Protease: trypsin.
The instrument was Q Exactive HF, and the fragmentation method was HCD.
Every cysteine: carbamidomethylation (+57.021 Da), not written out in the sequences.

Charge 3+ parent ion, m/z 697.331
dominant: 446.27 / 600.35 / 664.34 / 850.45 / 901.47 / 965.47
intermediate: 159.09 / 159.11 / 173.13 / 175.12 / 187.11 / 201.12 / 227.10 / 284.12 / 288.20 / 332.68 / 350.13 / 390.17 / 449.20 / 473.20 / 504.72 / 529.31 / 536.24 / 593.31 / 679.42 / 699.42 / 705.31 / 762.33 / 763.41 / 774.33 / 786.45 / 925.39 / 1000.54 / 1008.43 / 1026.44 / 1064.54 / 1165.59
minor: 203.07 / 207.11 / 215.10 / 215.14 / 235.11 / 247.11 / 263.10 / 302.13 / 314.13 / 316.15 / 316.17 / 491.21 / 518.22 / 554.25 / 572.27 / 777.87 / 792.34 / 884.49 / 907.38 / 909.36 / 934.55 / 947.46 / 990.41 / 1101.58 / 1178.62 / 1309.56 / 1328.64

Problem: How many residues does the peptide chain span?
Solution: 19 residues in total.

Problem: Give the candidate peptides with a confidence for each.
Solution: VSFDSPEYTVDSVAM[+15.9949]GTLR - confident

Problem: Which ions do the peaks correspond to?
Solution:
175.12 y1 +R
288.20 y2 +L
446.27 y4 +GT
593.31 y5 +M[+15.9949]
664.34 y6 +A
332.68 y6^2+
763.41 y7 +V
850.45 y8 +S
965.47 y9 +D
1064.54 y10 +V
1165.59 y11 +T
1328.64 y12 +Y
777.87 y14^2+ +PE
187.11 b2 +VS
449.20 b4 +FD
536.24 b5 +S
762.33 b7 +PE
925.39 b8 +Y
1026.44 b9 +T
529.31 y5-64
600.35 y6-64
699.42 y7-64
786.45 y8-64
901.47 y9-64
947.46 y9-18
1000.54 y10-64
1101.58 y11-64
316.17 b3-18
518.22 b5-18
907.38 b8-18
1008.43 b9-18
1309.56 b12-18
159.11 a2
173.13 internal TV-28
201.12 internal TV
203.07 internal DS
207.11 internal SF-28
215.10 internal VD
215.14 internal TL
227.10 internal PE
235.11 internal SF
263.10 internal FD
284.12 internal VDS-18
302.13 internal VDS
314.13 internal SPE
316.15 internal TVD
350.13 internal SFD
390.17 internal PEY
491.21 internal PEYT
705.31 internal PEYTVD

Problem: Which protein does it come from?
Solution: GDP-mannose 4,6-dehydratase (rfbD, P72586), residues 96 to 114.

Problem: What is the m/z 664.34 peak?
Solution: That's y6 at m/z 664.34, in other words the last 6 residues (AMGTLR), charge 1+.

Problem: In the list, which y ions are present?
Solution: y1, y2, y4, y5, y6, y7, y8, y9, y10, y11, y12 and y14.

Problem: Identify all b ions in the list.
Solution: b2, b4, b5, b7, b8 and b9.